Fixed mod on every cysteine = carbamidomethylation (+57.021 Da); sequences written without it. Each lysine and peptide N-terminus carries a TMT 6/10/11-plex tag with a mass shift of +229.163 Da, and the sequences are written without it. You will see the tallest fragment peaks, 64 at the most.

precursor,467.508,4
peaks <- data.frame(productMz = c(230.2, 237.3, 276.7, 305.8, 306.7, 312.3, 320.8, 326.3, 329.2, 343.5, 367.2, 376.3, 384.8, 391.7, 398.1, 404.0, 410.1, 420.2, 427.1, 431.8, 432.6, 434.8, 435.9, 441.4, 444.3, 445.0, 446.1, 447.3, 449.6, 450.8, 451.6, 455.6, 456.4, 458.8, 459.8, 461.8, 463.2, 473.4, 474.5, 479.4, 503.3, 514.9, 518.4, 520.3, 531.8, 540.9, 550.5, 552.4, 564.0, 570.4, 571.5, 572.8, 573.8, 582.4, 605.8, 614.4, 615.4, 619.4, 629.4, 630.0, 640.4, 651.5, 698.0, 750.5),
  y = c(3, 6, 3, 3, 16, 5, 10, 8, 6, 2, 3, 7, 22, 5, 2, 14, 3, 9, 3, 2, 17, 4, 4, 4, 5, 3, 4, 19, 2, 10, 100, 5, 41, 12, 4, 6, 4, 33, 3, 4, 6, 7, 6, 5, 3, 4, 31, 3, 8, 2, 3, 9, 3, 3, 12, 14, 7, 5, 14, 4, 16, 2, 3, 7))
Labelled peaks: 376.3 y1 +K | 473.4 y2 +P | 550.5 y8++ | 614.4 y9++ +Q | 503.3 b2 +CL | 640.4 b3 +H | 320.8 b3++ | 384.8 b4++ +Q | 420.2 b5++ +A | 572.8 b8++ +ASM(+15.99) | 629.4 b9++ +I | 564.0 b8-H2O++ | 474.5 y2 isotope
ID: CLHQAASM(+15.99)IHPK (very high, 99%)
Modified residues: oxidation on M8; Elemental formula: C75[13C]8H137N21[15N]2O21S2; Theoretical neutral mass: 1866.0010 Da; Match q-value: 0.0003; Protein match: CCR4-NOT transcription complex subunit 10 (CNOT10, Q9H9A5); Position in protein: 665-676; Taxon: Homo sapiens; Stretches of unproven order: C1-L2, A6-M8

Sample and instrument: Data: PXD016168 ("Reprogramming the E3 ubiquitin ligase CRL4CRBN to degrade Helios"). Biological source: Homo sapiens. Sample details: run type: fraction series; strain: Jurkat; material: cells; health: T-cell acute lymphoblastic leukemia cell line; time: 4 hours; tmt channels: vehicle (DMSO) x3, ALV1 1 µM, ALV2 1 µM; fraction: 13. Digestion of the proteins employed trypsin. Peptides were fragmented with CID and the spectra were recorded on Orbitrap Fusion Lumos. Fragments were measured at unit resolution, so match them within 0.5 m/z.